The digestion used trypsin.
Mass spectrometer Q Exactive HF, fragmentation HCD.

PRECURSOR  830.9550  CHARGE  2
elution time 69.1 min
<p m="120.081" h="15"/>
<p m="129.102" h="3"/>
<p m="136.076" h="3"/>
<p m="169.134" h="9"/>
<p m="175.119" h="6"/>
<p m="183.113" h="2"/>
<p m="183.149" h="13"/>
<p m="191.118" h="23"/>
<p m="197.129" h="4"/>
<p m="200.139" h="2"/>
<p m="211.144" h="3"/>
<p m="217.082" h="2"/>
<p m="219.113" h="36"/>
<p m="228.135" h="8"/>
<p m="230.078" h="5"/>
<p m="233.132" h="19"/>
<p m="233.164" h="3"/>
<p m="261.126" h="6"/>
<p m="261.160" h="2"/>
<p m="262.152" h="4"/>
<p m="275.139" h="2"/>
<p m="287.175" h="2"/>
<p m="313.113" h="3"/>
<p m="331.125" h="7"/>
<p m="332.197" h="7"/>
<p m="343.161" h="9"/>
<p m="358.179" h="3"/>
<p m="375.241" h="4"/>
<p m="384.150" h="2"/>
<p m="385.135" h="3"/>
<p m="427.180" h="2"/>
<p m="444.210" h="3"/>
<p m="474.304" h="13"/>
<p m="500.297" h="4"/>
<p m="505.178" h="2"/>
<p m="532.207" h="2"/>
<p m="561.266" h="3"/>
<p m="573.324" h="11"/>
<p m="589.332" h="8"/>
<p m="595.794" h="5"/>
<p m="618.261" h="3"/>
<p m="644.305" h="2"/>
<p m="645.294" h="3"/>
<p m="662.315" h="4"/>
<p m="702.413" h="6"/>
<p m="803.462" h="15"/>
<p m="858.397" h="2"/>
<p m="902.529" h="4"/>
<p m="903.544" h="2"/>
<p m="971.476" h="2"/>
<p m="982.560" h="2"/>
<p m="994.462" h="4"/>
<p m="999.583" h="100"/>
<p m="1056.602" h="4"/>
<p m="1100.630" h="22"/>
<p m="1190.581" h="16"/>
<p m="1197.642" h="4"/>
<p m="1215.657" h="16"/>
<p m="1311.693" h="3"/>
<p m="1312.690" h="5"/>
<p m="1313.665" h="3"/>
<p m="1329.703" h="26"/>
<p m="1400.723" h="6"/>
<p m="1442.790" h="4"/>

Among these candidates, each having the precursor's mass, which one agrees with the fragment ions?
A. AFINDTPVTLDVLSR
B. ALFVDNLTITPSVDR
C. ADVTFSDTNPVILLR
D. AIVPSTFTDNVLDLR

Option A: AFINDTPVTLDVLSR. Matched b and y ions by option: 17 for A, 3 for B, 1 for C and 1 for D.

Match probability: 90%
Assignments: 175.119 -> y1; 262.152 -> y2; 474.304 -> y4; 589.332 -> y5; 702.413 -> y6; 803.462 -> y7; 902.529 -> y8; 999.583 -> y9; 500.297 -> y9++; 1100.630 -> y10; 1215.657 -> y11; 1329.703 -> y12; 1442.790 -> y13; 219.113 -> b2; 332.197 -> b3; 561.266 -> b5; 662.315 -> b6; 982.560 -> y9-NH3; 1197.642 -> y11-H2O; 1311.693 -> y12-H2O; 644.305 -> b6-H2O; 645.294 -> b6-NH3; 191.118 -> a2; 169.134 -> PV-CO internal; 197.129 -> PV internal; 200.139 -> IN-CO internal; 217.082 -> DT internal; 228.135 -> IN internal; 230.078 -> ND internal; 233.164 -> FI-CO internal; 261.160 -> FI internal; 313.113 -> NDT-H2O internal; 331.125 -> NDT internal; 343.161 -> IND internal; 444.210 -> INDT internal; 120.081 -> immonium F